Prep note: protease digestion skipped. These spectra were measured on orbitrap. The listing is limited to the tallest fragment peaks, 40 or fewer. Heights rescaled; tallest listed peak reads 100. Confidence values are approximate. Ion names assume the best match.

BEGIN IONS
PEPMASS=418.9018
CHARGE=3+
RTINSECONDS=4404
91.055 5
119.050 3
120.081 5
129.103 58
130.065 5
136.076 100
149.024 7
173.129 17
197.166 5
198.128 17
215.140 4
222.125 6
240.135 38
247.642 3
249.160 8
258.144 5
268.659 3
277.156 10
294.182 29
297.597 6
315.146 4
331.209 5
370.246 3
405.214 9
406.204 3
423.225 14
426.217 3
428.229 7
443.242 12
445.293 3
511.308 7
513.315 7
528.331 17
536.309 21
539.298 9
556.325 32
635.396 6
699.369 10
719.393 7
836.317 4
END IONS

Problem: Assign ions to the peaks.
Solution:
ion	m/z
immonium F	120.08
immonium Y	136.08
b3++	222.13
b2-NH3+	240.14
EK internal	258.14
y4++	268.66
y2-NH3+	277.16
y2+	294.18
QW internal	315.15
y3-H2O+	405.21
y3+	423.23
b3-NH3+	426.22
QWL internal	428.23
b3+	443.24
a4+	528.33
y4+	536.31
b4-NH3+	539.30
b4+	556.33
y5+	699.37
b5+	719.39

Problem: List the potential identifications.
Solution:
* KQWLYLEKF (99%)

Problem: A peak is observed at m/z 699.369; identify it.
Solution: The peak at m/z 699.369 is y5+: the last 5 residues (YLEKF), charge 1+.